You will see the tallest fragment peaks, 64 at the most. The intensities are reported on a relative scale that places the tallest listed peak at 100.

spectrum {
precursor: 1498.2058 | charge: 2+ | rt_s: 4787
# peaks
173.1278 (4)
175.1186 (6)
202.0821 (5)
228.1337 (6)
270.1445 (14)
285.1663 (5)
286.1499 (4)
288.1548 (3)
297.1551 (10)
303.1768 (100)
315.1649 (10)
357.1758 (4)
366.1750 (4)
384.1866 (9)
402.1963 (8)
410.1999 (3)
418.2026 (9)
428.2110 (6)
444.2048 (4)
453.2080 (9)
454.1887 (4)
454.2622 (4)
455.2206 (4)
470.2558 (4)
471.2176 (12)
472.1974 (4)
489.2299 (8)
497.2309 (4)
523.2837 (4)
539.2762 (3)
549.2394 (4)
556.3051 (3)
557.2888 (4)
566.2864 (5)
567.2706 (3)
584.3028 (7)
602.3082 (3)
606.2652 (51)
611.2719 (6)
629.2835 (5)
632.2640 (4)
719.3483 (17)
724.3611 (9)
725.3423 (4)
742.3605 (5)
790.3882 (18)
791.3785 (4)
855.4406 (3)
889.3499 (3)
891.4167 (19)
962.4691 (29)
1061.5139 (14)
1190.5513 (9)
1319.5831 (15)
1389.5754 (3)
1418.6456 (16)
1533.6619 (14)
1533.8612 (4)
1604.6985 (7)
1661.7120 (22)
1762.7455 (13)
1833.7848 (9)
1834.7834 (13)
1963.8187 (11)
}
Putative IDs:
1. SSINSISALC(+57.02)EATGADVEEVATAIGMDQR, probability 0.90
Mods: carbamidomethylation on C10
Molecular formula: C121H203N35O49S2
Theoretical neutral mass: 2994.3910 Da
Backbone bonds with an ion: 12 of 28
From protein: UDP-glucose 6-dehydrogenase (UGDH, O60701)
Taxon: Homo sapiens
Measured neutral mass: 2994.397 Da
Order taken from the database: S1-I3, S7-V20, A21-T22
Matched peaks:
- y1, 175.12
- y2, 303.18
- y3, 418.20
- y4, 549.24
- y5, 606.27
- y6, 719.35
- y7, 790.39
- y9, 962.47
- b3, 288.15
- b4, 402.20
- b5, 489.23
- b6, 602.31
- y2-H2O, 285.17
- y2-NH3, 286.15
- b3-H2O, 270.14
- b4-H2O, 384.19
- b5-H2O, 471.22
- b5-NH3, 472.20
- b6-H2O, 584.30
- internal NS, 202.08
- internal IN, 228.13
- internal SIN-H2O, 297.16
- internal SIN, 315.16

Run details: Sampled organism(s): Homo sapiens. Recorded for this sample: clinical group: histologically normal; time: fetal; material: liver; extract: basic reversed-phase peptide fractionation; method: basic reversed-phase fractionation, LTQ Orbitrap Elite; fraction: 15. How were the ions fragmented? By HCD.